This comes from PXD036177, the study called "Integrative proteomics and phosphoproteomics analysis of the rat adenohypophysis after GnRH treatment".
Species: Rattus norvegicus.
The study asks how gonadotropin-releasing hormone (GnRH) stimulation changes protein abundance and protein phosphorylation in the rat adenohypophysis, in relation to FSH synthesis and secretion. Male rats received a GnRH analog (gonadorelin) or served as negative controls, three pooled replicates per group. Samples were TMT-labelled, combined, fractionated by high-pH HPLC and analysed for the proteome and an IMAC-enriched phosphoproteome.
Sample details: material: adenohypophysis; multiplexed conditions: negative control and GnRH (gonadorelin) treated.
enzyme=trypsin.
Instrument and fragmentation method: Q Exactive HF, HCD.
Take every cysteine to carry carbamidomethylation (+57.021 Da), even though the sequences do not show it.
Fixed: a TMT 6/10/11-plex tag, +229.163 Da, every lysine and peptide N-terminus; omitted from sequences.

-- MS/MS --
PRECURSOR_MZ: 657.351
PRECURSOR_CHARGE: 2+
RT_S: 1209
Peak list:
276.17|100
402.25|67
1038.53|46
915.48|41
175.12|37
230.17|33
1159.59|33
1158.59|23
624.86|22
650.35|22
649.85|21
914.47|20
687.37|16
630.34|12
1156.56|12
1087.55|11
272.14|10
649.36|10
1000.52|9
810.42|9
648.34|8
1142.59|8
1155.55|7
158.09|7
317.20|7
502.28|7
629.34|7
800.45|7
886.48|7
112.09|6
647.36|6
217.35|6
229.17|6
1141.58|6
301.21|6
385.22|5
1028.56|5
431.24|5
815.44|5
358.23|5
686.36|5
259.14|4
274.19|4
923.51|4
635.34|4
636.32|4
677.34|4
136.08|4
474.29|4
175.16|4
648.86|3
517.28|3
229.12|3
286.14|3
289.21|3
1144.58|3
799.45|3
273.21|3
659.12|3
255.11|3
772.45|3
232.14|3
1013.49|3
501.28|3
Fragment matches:
y1 +R 175.12
y2 +T 276.17
y9 1013.49
b1 +A 301.21
b2 +G 358.23
b5 +TST 647.36
b6 +Y 810.42
b7 +I 923.51
b8 +D 1038.53
y1-NH3 158.09
y2-NH3 259.14
b5-H2O 629.34
a1 273.21
parent-H2O++ 648.34
immonium R-NH3 112.09
immonium Y 136.08
whole tag 230.17
Match: AGTSTYIDTR
Confidence in the match: 0.99
PTMs: only the fixed ones
Molecular formula: C53[13C]4H93N14[15N]O20
Monoisotopic mass: 1312.6826 Da
Intensity explained: 38%
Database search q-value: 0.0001
Protein match: Calpain-6 (Capn6, O88501)